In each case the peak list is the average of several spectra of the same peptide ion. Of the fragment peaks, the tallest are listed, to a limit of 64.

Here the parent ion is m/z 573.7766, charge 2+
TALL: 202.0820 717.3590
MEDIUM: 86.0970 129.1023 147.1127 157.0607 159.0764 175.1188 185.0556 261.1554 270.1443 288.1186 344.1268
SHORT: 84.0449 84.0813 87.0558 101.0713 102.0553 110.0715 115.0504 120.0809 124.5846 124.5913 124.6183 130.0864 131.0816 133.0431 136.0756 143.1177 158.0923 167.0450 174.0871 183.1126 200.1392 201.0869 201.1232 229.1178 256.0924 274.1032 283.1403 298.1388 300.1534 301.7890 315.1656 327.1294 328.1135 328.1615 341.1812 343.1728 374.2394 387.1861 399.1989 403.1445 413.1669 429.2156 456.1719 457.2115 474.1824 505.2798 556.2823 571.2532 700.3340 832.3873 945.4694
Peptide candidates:
1. SNLDPDMLNK, high
Modified residues: none; Formula: C47H79N13O18S; Bond coverage: 7 of 9; From protein: Spermidine/putrescine-binding periplasmic protein (potD, P0AFK9); Protein positions: 108-117; Protein's organism: Escherichia coli; Order taken from the database: S1-N2, P5-D6
Peak identities: 147.11 -> y1; 261.16 -> y2; 374.24 -> y3; 505.28 -> y4; 717.36 -> y6; 832.39 -> y7; 945.47 -> y8; 202.08 -> b2; 315.17 -> b3; 129.10 -> y1-18; 130.09 -> y1-17; 700.33 -> y6-17; 185.06 -> b2-17; 298.14 -> b3-17; 413.17 -> b4-17; 174.09 -> a2; 201.12 -> int(LD-28); 229.12 -> int(LD); 328.11 -> int(DPD); 344.13 -> int(PDM); 457.21 -> int(PDML); 571.25 -> int(PDMLN); 84.08 -> immonium K-17; 86.10 -> immonium L/I; 87.06 -> immonium N

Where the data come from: The sample was obtained from Escherichia coli. Fragmentation = HCD.